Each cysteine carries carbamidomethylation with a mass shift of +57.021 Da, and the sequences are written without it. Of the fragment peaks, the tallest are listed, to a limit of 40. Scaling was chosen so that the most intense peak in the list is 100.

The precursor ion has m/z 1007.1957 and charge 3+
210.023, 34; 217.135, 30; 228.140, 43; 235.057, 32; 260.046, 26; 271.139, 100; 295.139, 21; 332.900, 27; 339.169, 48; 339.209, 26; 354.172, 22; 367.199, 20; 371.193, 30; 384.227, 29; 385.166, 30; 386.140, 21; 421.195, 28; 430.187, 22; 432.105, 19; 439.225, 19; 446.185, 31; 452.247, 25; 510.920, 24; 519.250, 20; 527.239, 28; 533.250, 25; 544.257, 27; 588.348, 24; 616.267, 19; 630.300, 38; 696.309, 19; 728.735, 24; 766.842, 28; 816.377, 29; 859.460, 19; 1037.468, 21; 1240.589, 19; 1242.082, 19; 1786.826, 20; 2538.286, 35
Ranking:
1. GNVLVCGGGLVYSIELIDESDKILVNSR, probability 0.60
2. something else, probability 0.40
Fragment ions:
* 271.139 = b(3)
* 367.199 = b(4)-NH3
* 384.227 = b(4)
* 588.348 = y(5)

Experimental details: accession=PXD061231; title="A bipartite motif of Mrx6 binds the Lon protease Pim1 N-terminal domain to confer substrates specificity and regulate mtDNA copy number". Biological source: Saccharomyces cerevisiae. The sample: material: mitochondria. The sample was digested using trypsin. Note that the instrument was impact II. The peak lists were processed by MaxQuant, which moves fragments of known charge to their 1+ m/z.